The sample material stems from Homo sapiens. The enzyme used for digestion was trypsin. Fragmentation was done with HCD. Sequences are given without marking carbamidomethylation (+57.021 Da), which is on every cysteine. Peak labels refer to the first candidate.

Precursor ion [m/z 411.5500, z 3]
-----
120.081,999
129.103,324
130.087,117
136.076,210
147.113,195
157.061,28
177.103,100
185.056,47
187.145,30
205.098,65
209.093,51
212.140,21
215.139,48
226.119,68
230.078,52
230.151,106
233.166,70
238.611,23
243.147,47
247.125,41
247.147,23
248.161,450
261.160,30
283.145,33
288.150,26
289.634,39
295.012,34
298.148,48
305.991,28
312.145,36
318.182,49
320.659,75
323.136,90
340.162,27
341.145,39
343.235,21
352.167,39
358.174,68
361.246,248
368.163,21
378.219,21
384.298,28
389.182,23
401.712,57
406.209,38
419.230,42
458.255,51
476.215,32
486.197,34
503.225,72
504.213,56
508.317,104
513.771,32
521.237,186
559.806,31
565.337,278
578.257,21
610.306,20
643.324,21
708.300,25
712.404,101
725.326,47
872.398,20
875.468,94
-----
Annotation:
y1: 147.113
y2: 248.161
y3: 361.246
y4: 508.317
y5: 565.337
y6: 712.404
y7: 875.468
b2: 230.078
b3: 358.174
b4: 521.237
b6: 725.326
b7: 872.398
y1-H2O: 129.103
y1-NH3: 130.087
y2-H2O: 230.151
y3-H2O: 343.235
b3-H2O: 340.162
b3-NH3: 341.145
b4-H2O: 503.225
b4-NH3: 504.213
b6-NH3: 708.300
int. FG-CO: 177.103
int. IT-CO: 187.145
int. FG: 205.098
int. IT: 215.139
int. FI-CO: 233.166
int. FI: 261.160
int. GFI: 318.182
int. FGF: 352.167
int. YFG: 368.163
int. GFIT: 419.230
immonium F: 120.081
immonium Y: 136.076
Candidate: NN[Deamidated]KYFGFITK
Estimated confidence: moderate, 65%
Other contenders: N[Deamidated]NKYFGFITK (very low, 35%)
The fragments leave the site open.
From protein: C-Jun-amino-terminal kinase-interacting protein 1 (MAPK8IP1, Q9UQF2)
Observed mass: 1231.628 Da